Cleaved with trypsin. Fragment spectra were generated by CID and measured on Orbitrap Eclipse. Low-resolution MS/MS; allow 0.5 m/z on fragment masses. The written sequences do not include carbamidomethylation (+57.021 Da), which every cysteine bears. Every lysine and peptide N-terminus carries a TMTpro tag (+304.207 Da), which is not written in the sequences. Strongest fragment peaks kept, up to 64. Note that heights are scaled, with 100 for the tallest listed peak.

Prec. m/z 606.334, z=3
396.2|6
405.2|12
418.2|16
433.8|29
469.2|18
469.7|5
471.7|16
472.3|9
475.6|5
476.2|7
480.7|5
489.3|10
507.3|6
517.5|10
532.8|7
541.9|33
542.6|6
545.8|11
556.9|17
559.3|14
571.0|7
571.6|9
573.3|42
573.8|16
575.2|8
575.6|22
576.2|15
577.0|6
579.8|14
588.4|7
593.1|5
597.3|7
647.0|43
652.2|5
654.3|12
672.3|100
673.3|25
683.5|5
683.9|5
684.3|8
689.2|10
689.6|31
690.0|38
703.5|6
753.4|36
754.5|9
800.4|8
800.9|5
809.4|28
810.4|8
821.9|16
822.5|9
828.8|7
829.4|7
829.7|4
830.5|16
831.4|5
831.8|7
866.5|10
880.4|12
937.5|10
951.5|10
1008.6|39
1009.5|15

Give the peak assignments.
mz,ion
672.3,y6
573.3,b8 2+
1008.6,b7
753.4,b4
809.4,y7
673.3,y6 isotope
821.9,b13 2+
1009.5,b7 isotope
654.3,b3
405.2,y7 2+
880.4,y8
866.5,b5
937.5,b6
951.5,y9
754.5,b4 isotope
810.4,y7 isotope
575.2,y5
476.2,y9 2+
532.8,y10 2+

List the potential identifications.
YDAVLAAHPSLAER (very high, 99%)

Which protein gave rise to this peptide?
Lipoprotein (KY5_5847c, A0A291QHE7), residues 69 to 82.

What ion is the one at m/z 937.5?
The annotation at m/z 937.5 is b6, which stands for the first 6 residues (YDAVLA), charge 1+.

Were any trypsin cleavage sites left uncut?
None.